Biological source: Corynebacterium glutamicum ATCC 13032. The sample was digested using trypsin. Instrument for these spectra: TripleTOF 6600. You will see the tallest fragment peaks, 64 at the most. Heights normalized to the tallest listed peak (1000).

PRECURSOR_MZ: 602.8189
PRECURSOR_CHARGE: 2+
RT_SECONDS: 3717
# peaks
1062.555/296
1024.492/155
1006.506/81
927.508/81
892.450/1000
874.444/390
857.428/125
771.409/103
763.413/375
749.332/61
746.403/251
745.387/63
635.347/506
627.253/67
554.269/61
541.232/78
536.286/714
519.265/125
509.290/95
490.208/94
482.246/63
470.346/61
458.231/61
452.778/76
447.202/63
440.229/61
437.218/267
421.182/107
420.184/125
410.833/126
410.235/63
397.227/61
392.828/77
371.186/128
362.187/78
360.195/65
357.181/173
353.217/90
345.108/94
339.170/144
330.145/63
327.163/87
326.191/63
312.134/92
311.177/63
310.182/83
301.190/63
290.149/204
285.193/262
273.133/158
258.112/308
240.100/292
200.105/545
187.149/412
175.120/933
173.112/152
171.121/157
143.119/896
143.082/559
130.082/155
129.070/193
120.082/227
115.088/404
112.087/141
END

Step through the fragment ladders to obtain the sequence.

Precursor: m/z 602.8189; charge: 2+; neutral mass: 1203.623 Da.

In the y series, reading runs from the C-terminus and begins at water plus a proton (19.018):
y1 175.120: +156.102 = R
y2 290.149: +115.029 = D
y3 437.218: +147.069 = F
y4 536.286: +99.068 = V
y5 635.347: +99.061 = V
y6 763.413: +128.066 = Q
y7 892.450: +129.037 = E
y9 1062.555: +170.105 = perhaps A + V, or G + L/I (order unknown)
Step from the final y ion to the whole peptide (MH+): 142.08 = possibly A + A

We read the b series from the N-terminus, starting from a proton (1.007):
b2 143.082: +142.075 = possibly A + A
b3 200.105: +57.023 = G

Between the cleavages of b 200.105 and y 892.450, by the precursor mass: 113.08 = L/I

Sequence with mass gaps: <142.075>GLEQVVFDR. Read L as L or I.

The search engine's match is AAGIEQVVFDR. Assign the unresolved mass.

Gap 142.075 -> AA (142.074)
Peptide mass: 1203.625 Da (calculated).

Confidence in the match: near certain, 99%
Peak labels:
892.45 y7
175.12 y1
536.29 y4
143.08 b2
200.11 b3
635.35 y5
115.09 a2
874.44 y7-H2O
763.41 y6
258.11 internal EQ
1062.56 y9
240.10 internal EQ-H2O
437.22 y3
120.08 imm. F
290.15 y2
357.18 internal EQV
339.17 internal EQV-H2O
112.09 imm. R-NH3
420.18 y3-NH3
519.27 y4-NH3
745.39 y6-H2O